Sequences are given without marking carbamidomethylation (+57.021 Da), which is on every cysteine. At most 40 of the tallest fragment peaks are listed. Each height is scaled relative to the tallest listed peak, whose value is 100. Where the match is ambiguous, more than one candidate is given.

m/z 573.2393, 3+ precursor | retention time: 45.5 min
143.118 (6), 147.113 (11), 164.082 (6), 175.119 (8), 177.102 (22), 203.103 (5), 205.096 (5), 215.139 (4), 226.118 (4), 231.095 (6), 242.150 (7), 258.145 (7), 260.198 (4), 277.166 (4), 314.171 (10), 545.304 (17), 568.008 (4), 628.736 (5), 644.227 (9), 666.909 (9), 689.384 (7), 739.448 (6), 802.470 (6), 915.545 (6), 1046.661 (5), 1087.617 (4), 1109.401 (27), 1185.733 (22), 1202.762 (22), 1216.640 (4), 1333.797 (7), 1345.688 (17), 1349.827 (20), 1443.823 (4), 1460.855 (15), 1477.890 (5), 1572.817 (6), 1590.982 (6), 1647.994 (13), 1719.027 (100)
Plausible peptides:
1) GFSGIFPACHPCHAC (80%)
Observed mass: 1716.696 Da
Assigned peaks:
a2 177.102
b2 205.096
y10^2+ 628.736
y5 644.227
y9 1109.401

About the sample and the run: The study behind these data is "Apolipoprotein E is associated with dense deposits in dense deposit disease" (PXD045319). Source species: Homo sapiens. Recorded for this sample: material: laser-microdissected glomeruli (FFPE kidney biopsy); clinical group: C3 glomerulonephritis. Protein digestion was performed with trypsin.